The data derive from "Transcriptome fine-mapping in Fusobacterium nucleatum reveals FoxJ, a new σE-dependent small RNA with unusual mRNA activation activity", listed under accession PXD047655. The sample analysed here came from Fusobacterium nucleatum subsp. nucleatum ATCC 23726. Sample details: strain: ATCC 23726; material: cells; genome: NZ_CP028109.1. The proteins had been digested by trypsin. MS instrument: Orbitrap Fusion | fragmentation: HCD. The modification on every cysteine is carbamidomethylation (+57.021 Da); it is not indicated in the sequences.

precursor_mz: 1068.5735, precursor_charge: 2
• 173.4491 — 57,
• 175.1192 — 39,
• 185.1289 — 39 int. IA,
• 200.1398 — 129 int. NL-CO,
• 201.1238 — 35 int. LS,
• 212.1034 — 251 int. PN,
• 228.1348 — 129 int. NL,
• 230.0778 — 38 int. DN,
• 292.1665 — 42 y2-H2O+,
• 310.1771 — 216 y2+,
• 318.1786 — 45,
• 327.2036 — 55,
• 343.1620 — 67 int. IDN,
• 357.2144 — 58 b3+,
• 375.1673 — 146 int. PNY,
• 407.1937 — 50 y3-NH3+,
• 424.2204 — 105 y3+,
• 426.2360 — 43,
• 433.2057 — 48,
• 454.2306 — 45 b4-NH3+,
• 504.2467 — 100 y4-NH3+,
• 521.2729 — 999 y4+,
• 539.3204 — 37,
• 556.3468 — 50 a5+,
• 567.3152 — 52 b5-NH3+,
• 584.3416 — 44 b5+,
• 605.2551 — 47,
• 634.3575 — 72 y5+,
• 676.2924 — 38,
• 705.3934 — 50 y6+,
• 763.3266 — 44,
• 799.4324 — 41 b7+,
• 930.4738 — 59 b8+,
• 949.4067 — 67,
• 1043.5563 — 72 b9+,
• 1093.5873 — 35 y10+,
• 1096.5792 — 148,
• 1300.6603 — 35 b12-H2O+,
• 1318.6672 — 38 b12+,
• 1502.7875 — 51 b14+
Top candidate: KIDNLSQMLTSSIAIPNYK, very high, 99%
Chemical formula: C94H158N24O30S | Mass error: +1.3 ppm | Matched intensity: 82% | Bonds covered: 11 of 18 | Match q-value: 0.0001 | From protein: Molybdate ABC transporter substrate-binding protein (HMPREF0397_0574, D5RBI9) | Protein positions: 106-124 | Neutral mass: 2135.132 Da | Order taken from the database: K1-D3, N4-L5, S6-Q7, T10-S12, Y18-K19